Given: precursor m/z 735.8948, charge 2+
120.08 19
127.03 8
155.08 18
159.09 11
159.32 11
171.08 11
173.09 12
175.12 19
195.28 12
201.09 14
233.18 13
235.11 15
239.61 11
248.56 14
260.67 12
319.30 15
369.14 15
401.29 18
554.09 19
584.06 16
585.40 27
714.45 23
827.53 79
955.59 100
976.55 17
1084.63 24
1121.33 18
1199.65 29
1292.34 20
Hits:
  EAADEGALEAILLR	confident, 99%
Modified residues: none
Formula: C63H107N17O23
Theoretical neutral mass: 1469.7726 Da
Precursor error: +1.7 ppm
Intensity explained: 58%
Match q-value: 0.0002
Source protein: Aminodeoxychorismate lyase (THSYN_23285, A0A2K8UDC1)
Protein positions: 160-173
Protein's organism: Candidatus Thiodictyon
Precursor neutral mass: 1469.775 Da
Residues whose order the peaks leave open: E1-A2, G6-A7, A10-I11
Marked peaks: 173.09 [a2], 175.12 [y1], 201.09 [b2], 369.14 [b4-18], 401.29 [y3], 585.40 [y5], 714.45 [y6], 827.53 [y7], 955.59 [y9], 1084.63 [y10], 1199.65 [y11]

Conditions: Sampled organism(s): Candidatus Thiodictyon syntrophicum str. Cad16. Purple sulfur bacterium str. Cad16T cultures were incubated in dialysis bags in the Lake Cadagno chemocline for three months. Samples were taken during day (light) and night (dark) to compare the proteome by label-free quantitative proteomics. Recorded for this sample: strain: Cad16T; genome: GCA_002813775.1; material: cells from in situ dialysis bag culture; medium: autotrophic Pfennig's medium II; setting: Lake Cadagno chemocline, in situ. Enzymatic digestion was performed using trypsin. Mass spectrometer Q Exactive, fragmentation HCD.